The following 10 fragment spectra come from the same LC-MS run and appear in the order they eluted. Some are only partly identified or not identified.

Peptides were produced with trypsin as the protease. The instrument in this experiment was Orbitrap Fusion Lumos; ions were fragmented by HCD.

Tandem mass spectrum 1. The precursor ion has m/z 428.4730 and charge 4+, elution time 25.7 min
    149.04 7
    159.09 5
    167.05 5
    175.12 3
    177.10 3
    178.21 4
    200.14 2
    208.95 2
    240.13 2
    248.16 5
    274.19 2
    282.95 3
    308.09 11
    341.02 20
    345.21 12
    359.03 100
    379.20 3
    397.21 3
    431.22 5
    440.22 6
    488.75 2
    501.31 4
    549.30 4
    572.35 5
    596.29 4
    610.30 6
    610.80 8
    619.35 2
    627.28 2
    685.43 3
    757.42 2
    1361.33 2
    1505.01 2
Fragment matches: 159.09 is immonium W, 248.16 is y2, 345.21 is y3, 431.22 is b9-H2O 2+, 440.22 is b9 2+, 488.75 is b10 2+, 549.30 is y5, 596.29 is b6, 610.30 is b12 2+, 610.80 is b12 2+ isotope
Proposed sequence: TSGGRHPVSPWGFPTK
ID confidence: 0.90

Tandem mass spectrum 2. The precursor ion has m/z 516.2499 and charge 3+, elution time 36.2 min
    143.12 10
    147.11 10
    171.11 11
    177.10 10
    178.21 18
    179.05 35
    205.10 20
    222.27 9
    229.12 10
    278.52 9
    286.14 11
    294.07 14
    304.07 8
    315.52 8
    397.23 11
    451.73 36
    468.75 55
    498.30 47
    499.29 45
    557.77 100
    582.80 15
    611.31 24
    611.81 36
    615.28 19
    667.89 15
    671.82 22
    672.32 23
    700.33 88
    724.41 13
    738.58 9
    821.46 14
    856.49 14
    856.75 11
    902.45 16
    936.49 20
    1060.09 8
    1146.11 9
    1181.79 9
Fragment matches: 143.12 is int(GI-CO), 171.11 is int(GI), 177.10 is a2, 179.05 is y1, 205.10 is b2, 229.12 is int(ID), 286.14 is int(GID), 294.07 is y2, 451.73 is y7 2+, 557.77 is y9 2+, 615.28 is y10 2+, 671.82 is y11 2+, 672.32 is y11 2+ isotope, 700.33 is y12 2+, 902.45 is y7
Proposed sequence: FGIDPDKRNPLDC(+57.02)
ID confidence: 0.99

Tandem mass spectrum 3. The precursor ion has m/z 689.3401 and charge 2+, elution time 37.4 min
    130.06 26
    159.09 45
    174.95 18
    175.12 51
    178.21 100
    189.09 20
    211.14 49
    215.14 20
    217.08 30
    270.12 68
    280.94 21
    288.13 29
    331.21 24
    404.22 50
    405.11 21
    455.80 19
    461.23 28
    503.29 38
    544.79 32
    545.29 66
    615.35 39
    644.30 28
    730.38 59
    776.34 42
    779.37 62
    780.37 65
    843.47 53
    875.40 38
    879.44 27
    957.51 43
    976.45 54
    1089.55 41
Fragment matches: 175.12 is y1, 331.21 is y3, 615.35 is y6, 730.38 is y7, 843.47 is y8, 957.51 is y9
Proposed sequence: EGSFNLDQGVGVR
ID confidence: 0.95

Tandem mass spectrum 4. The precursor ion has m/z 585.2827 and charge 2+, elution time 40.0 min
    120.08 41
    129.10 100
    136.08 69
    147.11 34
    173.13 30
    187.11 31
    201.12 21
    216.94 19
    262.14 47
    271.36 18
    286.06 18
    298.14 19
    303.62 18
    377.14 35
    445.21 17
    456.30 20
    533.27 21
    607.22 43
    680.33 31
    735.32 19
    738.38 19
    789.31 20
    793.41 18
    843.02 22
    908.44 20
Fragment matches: 120.08 is immonium F, 377.14 is b3, 533.27 is y5, 680.33 is y6, 793.41 is y7, 908.44 is y8
Proposed sequence: FNDLFESAAR
ID confidence: 0.90

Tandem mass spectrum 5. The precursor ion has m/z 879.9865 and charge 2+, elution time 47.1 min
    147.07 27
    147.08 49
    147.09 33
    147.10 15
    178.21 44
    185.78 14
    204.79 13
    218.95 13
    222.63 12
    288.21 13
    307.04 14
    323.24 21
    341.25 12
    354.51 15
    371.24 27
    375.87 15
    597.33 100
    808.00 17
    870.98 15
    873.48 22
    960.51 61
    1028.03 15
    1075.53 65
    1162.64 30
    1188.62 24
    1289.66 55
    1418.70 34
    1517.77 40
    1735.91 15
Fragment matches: 323.24 is b3-H2O, 341.25 is b3, 371.24 is y3, 597.33 is y5, 870.98 is prec-H2O 2+, 873.48 is y7, 960.51 is y8, 1075.53 is y9, 1162.64 is b10, 1188.62 is y10, 1289.66 is y11, 1418.70 is y12, 1517.77 is y13
Proposed sequence: KLVETLDSYIPEPVR
ID confidence: 0.99

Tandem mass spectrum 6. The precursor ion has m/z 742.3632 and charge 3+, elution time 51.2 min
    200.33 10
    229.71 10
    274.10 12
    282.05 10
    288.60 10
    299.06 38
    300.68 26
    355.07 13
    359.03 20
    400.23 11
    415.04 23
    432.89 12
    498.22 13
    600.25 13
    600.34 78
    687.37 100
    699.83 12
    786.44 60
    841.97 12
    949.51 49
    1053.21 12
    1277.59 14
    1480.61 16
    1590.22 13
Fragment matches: 274.10 is b3, 300.68 is y5 2+, 600.34 is y5, 687.37 is y6, 786.44 is y7, 949.51 is y8
Proposed sequence: SADASYLAGPDDIYVSPSQIR
ID confidence: 0.90

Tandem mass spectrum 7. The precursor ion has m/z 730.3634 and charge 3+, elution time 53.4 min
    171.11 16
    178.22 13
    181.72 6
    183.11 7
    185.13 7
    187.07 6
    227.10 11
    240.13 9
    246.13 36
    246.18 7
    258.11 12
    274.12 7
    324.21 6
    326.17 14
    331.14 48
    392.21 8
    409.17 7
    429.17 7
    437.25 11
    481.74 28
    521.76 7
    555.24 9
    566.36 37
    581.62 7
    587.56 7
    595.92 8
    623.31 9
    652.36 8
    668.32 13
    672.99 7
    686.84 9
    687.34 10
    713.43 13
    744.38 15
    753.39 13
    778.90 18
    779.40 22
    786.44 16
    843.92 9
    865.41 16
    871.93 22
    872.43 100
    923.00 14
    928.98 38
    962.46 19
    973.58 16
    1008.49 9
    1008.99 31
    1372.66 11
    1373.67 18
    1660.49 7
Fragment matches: none
Proposed sequence: no reliable match

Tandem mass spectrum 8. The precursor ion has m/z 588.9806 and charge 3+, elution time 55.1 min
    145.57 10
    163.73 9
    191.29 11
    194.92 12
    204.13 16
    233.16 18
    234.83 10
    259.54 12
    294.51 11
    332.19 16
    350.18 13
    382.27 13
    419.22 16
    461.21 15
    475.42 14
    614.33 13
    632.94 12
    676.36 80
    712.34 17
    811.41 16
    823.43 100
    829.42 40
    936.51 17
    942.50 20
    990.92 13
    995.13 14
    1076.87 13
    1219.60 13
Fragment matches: 204.13 is y2, 332.19 is y4, 419.22 is y5, 461.21 is b4, 676.36 is y8, 712.34 is b7-H2O, 811.41 is b8-H2O, 823.43 is y9, 829.42 is b8, 936.51 is y10, 942.50 is b9
Proposed sequence: FGQQPATVLFSGLSGAGK
ID confidence: 0.90

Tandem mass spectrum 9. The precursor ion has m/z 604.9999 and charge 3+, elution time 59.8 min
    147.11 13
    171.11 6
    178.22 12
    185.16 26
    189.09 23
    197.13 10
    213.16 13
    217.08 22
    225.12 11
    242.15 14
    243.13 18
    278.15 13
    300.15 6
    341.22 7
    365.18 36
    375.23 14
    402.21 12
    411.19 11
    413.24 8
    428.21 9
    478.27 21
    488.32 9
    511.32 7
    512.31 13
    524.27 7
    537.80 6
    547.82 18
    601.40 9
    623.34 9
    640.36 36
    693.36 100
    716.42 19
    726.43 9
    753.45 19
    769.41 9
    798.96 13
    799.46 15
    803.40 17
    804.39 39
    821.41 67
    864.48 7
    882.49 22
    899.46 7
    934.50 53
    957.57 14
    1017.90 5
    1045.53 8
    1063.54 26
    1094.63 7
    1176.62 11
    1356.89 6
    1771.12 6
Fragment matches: 189.09 is a2, 217.08 is b2, 375.23 is y3, 488.32 is y4, 547.82 is y10 2+, 601.40 is y5, 716.42 is y6, 798.96 is y14 2+, 799.46 is y14 2+ isotope, 957.57 is y9, 1094.63 is y10
Proposed sequence: SEFLLEHGAIDLIISR
ID confidence: 0.90

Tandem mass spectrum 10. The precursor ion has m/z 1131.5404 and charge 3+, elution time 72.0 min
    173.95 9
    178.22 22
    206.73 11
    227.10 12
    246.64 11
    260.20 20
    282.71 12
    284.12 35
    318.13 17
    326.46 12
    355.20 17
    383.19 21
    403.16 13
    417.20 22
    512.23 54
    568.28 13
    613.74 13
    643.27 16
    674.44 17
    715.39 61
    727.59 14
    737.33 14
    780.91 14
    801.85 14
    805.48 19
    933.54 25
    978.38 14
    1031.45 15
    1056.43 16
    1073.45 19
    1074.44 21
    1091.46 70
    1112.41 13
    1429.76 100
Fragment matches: 227.10 is int(PE), 260.20 is y2, 284.12 is int(PEG), 318.13 is b3, 383.19 is int(PEGV), 403.16 is int(C(+57.02)EL), 417.20 is b4, 512.23 is int(PEGVE), 643.27 is int(PEGVEM), 674.44 is y6, 715.39 is y13 2+, 780.91 is y14 2+, 805.48 is y7, 933.54 is y8, 978.38 is b9, 1073.45 is b10-H2O, 1074.44 is b10-NH3, 1091.46 is b10, 1429.76 is y13
Proposed sequence: TTDVTGNC(+57.02)ELPEGVEMVMPGDNIQMTVTLIK
ID confidence: 0.90